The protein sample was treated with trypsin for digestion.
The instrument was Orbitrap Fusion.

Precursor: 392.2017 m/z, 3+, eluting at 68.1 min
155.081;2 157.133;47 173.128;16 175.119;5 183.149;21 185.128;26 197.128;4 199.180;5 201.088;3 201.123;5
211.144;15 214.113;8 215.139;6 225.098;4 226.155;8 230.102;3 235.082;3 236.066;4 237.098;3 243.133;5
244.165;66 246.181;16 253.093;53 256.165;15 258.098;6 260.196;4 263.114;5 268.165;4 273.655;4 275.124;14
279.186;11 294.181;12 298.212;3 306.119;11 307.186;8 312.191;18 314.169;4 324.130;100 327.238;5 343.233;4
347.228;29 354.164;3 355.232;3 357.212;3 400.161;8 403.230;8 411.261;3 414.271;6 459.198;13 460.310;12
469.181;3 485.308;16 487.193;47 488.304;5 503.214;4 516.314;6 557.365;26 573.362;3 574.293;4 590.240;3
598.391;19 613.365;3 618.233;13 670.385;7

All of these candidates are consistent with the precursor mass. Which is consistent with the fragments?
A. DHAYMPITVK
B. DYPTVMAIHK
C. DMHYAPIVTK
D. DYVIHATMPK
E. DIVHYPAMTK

Which one? A, DHAYMPITVK. Matched b and y fragment ions: 9 for A, 0 for B, 5 for C, 1 for D and 0 for E.

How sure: almost certain, 99%
Peak identities: 173.128 -> int. TV-CO | 183.149 -> int. PI-CO | 197.128 -> int. IT-H2O | 201.123 -> int. TV | 211.144 -> int. PI | 215.139 -> int. IT | 225.098 -> a2 | 235.082 -> b2-H2O | 246.181 -> y2 | 253.093 -> b2 | 279.186 -> y5++ | 294.181 -> int. PIT-H2O | 306.119 -> b3-H2O | 312.191 -> int. PIT | 324.130 -> b3 | 347.228 -> y3 | 411.261 -> int. PITV | 459.198 -> a4 | 460.310 -> y4 | 469.181 -> b4-H2O | 487.193 -> b4 | 557.365 -> y5 | 590.240 -> a5 | 618.233 -> b5
Further peaks fit a co-eluting peptide: ALLAAVPK (2+, m/z 391.76): 185.128 -> b2 | 244.165 -> y2 | 298.212 -> b3 | 343.233 -> y3 | 414.271 -> y4 | 485.308 -> y5 | 598.391 -> y6